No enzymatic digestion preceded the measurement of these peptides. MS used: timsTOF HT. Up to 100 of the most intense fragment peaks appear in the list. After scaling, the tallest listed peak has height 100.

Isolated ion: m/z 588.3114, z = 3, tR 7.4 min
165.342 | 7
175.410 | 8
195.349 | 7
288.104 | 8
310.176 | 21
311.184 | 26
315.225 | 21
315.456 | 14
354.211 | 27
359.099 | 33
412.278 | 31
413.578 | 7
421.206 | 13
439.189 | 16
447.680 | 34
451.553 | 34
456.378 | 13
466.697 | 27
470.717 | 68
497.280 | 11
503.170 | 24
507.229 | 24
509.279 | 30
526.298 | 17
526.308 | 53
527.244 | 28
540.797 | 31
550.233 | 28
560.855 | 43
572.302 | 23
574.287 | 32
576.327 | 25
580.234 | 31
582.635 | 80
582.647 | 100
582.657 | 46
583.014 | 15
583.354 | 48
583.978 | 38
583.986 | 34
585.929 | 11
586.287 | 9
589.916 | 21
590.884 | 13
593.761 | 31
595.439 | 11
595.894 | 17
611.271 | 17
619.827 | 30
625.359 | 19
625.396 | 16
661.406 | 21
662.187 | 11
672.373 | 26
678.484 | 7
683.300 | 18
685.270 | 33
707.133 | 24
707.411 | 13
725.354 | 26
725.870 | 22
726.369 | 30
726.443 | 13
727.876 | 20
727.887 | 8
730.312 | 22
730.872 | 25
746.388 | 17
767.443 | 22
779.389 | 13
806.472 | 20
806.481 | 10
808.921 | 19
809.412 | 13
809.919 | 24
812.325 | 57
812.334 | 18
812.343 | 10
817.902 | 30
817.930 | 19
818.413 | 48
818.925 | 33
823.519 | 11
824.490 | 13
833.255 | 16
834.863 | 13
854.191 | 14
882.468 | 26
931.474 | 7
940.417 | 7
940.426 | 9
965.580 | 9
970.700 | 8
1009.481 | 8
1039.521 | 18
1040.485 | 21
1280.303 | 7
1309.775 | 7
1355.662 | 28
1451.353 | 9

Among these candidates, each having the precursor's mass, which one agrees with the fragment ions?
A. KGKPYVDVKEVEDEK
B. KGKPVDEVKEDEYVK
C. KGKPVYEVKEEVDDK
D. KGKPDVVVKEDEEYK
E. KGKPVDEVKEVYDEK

The answer is D.

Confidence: 0.99
Peak labels: 310.18 = y2; 683.30 = y5; 812.33 = y6; 940.43 = y7; 470.72 = y7++; 725.35 = y12++; 817.93 = y14++; 526.30 = b5; 625.36 = b6; 823.52 = b8; 808.92 = b14++; 421.21 = y3-H2O; 809.41 = y14-NH3++; 509.28 = b5-NH3; 707.41 = b7-NH3; 354.21 = b7-NH3++; 806.48 = b8-NH3; 582.64 = precursor-NH3+++; 809.92 = y14-NH3++ 13C